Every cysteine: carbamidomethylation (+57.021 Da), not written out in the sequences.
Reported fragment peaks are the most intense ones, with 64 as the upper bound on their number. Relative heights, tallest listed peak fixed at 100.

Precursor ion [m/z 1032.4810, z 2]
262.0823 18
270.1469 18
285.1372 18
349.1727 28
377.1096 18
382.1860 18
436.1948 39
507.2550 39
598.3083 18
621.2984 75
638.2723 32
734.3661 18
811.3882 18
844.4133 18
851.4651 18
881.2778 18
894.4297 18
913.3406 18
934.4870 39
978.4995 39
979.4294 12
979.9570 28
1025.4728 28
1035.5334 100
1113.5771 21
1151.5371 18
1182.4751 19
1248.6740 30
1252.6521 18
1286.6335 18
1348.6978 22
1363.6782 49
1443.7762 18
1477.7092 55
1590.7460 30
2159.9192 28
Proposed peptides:
  NM[Oxidation]DPLNDNVTSLLNASSDK (confidence 0.90)
Mods: oxidation on M2
Calculated monoisotopic mass: 2062.9477 Da
Precursor mass error: -0.1 ppm
Intensity explained: 35%
Source protein: Myosin-11 (Myh11, O08638)
Location: 595-613
Species: Mus musculus
Neutral mass: 2062.947 Da
Residues the ladder does not order: N1-M2, P4-L5, D7-V9, S11-L12, L13-S16, S17-K19
Explained peaks: b2 = 262.0823, y3 = 349.1727, b3 = 377.1096, y7 = 734.3661, y16++ = 844.4133, b8-NH3 = 913.3406, y9 = 934.4870, y10 = 1035.5334, y13 = 1363.6782, y14 = 1477.7092

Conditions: This one is from Mus musculus. The sample: time: adult. Protein cleavage by trypsin. Mass spectrometer: TripleTOF 5600.